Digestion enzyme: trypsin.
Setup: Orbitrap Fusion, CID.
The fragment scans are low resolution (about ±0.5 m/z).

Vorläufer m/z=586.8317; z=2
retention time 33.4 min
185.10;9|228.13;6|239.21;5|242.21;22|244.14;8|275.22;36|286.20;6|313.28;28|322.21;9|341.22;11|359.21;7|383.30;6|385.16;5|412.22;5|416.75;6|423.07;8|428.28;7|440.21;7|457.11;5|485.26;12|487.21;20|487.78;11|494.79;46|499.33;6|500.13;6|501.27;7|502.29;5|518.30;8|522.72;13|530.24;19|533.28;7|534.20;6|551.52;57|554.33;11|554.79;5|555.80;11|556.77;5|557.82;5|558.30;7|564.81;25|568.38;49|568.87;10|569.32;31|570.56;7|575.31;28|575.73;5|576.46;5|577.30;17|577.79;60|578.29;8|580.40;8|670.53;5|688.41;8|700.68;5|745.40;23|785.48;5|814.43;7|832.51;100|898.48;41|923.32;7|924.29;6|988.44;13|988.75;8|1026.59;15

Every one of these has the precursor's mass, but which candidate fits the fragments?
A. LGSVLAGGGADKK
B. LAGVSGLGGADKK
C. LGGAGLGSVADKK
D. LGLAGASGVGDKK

LAGVSGLGGADKK, candidate B.

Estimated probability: 0.99
Marked peaks: 275.22: y(2)+, 518.30: y(5)+, 575.31: y(6)+, 688.41: y(7)+, 745.40: y(8)+, 832.51: y(9)+, 416.75: y(9)++, 988.44: y(11)+, 494.79: y(11)++, 530.24: y(12)++, 185.10: b(2)+, 242.21: b(3)+, 341.22: b(4)+, 428.28: b(5)+, 485.26: b(6)+, 898.48: b(11)+, 1026.59: b(12)+, 501.27: y(5)-NH3+, 558.30: y(6)-NH3+, 814.43: y(9)-H2O+, 580.40: b(7)-H2O+, 313.28: a(4)+, 577.79: precursor-H2O++